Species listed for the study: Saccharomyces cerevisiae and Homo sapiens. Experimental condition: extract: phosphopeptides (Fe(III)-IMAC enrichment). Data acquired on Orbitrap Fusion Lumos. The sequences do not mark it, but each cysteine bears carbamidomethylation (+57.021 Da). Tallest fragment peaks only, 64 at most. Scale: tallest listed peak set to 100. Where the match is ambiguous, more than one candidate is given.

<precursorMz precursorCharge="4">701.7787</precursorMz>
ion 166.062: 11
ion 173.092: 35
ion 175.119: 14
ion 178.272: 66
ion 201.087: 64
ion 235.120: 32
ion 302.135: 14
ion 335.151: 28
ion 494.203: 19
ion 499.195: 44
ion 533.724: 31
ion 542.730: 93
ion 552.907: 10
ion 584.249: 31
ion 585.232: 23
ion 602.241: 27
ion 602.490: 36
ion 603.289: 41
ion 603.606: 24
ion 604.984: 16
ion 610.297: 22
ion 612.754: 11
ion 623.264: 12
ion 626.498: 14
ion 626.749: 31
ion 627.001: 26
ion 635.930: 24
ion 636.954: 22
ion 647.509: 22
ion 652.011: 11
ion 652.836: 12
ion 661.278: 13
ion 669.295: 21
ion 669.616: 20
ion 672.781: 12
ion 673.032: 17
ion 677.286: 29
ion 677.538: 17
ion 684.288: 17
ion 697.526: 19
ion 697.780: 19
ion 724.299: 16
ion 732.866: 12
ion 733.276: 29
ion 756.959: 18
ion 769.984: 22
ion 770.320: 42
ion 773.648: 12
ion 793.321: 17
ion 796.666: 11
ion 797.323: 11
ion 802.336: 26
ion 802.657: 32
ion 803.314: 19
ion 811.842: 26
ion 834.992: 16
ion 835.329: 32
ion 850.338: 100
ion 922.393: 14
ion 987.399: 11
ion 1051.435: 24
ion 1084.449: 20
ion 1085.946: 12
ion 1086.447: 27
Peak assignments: {"y_1 +R": 175.119, "y_2 +C": 335.151, "y_7": 850.338, "y_8 +H": 987.399, "y_8++": 494.203, "y_9 +P": 1084.449, "y_9++": 542.730, "y_12++ +AET[Phospho]": 733.276, "y_13++ +K": 797.323, "y_14+++ +C": 585.232, "y_19+++": 756.959, "y_21+++ +PH": 834.992, "y_21++++": 626.498, "b_2 +AE": 201.087, "b_3 +T": 302.135, "b_9": 922.393, "b_10 +E": 1051.435, "b_14++": 770.320, "y_9-H2O++": 533.724, "y_10-H3PO4++": 584.249, "y_12-H3PO4++": 684.288, "y_19-H3PO4++": 1085.946, "b_12-H2O++": 661.278, "b_15-H3PO4++": 811.842, "a_2": 173.092, "p-H3PO4++++": 677.286, "p-NH3++++": 697.526, "int PH": 235.120, "y_21++++ isotope": 626.749, "y_21++++ 2nd isotope": 627.001, "p-H3PO4++++ isotope": 677.538, "p-NH3++++ isotope": 697.780, "y_21+++ isotope": 835.329, "y_19-H3PO4++ isotope": 1086.447}
Proposed sequence: AETPHGAEEECKAET[Phospho]PHGAEEECR
Probability: 0.99
Next best: none close
Mods: phosphorylation on T15
Elemental formula: C108H167N34O48PS2
Error: +0.2 ppm
Matched intensity: 60%
Order taken from the database: A1-E2, P4-H5, G6-E9, A13-E14, G18-E22